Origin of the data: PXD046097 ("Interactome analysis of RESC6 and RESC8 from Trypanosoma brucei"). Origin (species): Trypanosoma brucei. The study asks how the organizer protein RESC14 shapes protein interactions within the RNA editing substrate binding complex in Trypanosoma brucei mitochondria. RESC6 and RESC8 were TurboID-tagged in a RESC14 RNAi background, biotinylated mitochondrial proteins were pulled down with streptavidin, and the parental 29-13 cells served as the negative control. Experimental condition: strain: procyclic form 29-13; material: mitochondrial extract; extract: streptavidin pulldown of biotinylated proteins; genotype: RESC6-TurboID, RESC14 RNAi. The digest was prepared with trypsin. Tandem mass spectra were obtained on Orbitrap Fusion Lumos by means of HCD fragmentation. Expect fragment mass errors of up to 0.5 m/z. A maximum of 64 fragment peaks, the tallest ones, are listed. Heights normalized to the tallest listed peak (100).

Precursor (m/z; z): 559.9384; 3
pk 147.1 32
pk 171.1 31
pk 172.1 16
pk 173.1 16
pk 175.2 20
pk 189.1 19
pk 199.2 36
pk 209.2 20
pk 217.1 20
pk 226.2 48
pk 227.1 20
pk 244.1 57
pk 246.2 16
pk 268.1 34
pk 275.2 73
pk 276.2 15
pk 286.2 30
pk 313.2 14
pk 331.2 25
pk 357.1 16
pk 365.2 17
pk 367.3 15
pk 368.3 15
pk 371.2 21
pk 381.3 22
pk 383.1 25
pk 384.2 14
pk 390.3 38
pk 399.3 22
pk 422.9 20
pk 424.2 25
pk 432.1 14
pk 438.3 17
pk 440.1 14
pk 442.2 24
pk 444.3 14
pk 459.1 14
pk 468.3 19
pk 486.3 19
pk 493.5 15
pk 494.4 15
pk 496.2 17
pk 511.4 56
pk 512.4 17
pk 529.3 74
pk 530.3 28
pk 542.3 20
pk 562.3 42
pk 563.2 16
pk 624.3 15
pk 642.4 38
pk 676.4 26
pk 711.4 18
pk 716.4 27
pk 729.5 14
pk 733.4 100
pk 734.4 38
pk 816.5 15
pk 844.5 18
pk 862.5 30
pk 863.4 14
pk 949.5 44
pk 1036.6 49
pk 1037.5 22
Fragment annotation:
* 147.1 = y1
* 275.2 = y2
* 390.3 = y3
* 562.3 = y5
* 676.4 = y6
* 733.4 = y7
* 367.3 = y7^2
* 862.5 = y8
* 432.1 = y8^2
* 949.5 = y9
* 1036.6 = y10
* 244.1 = b2
* 171.1 = b3^2
* 442.2 = b4
* 529.3 = b5
* 642.4 = b6
* 729.5 = b7
* 365.2 = b7^2
* 816.5 = b8
* 716.4 = y7-NH3
* 844.5 = y8-H2O
* 422.9 = y8-H2O^2
* 226.2 = b2-H2O
* 424.2 = b4-H2O
* 624.3 = b6-H2O
* 711.4 = b7-H2O
* 530.3 = b5 13C
* 563.2 = y5 13C
* 734.4 = y7 13C
* 863.4 = y8 13C
* 1037.5 = y10 13C
Best match: KDPTSLSSEGNGDDKK
How sure: confident, 99%
Elemental formula: C67H112N20O30
Intensity explained: 60%
Protein: Uncharacterized protein (Tb06.28P18.1040, Q585M2)
Organism: Trypanosoma brucei
Order taken from the database: K1-D2, G12-D13